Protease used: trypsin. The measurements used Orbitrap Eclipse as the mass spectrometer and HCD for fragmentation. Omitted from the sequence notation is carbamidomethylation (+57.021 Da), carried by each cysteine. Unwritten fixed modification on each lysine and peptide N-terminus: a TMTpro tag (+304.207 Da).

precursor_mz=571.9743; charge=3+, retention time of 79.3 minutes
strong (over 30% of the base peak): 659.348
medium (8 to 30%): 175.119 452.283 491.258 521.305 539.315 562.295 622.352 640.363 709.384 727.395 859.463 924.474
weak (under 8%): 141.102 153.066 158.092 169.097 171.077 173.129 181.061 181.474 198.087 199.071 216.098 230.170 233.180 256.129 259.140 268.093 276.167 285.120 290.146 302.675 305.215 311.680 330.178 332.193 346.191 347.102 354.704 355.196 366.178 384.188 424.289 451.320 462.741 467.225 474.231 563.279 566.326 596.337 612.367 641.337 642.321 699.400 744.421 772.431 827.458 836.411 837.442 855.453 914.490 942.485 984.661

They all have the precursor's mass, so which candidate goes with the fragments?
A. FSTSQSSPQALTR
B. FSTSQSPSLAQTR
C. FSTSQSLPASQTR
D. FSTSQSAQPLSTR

Option C.

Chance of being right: 99%
Fragment matches:
  141.102 internal PA-CO
  158.092 y1-NH3
  169.097 internal PA
  175.119 y1
  198.087 internal SQ-H2O
  216.098 internal SQ
  256.129 internal PAS
  259.140 y2-NH3
  276.167 y2
  305.215 intact tag
  330.178 y6++
  384.188 internal PASQ
  424.289 a1
  452.283 b1
  474.231 y4-NH3
  491.258 y4
  521.305 b2-H2O
  539.315 b2
  562.295 y5
  612.367 a3
  622.352 b3-H2O
  640.363 b3
  641.337 y6-H2O
  642.321 y6-NH3
  659.348 y6
  699.400 a4
  709.384 b4-H2O
  727.395 b4
  772.431 y7
  827.458 a5
  837.442 b5-H2O
  855.453 b5
  859.463 y8
  914.490 a6
  924.474 b6-H2O
  942.485 b6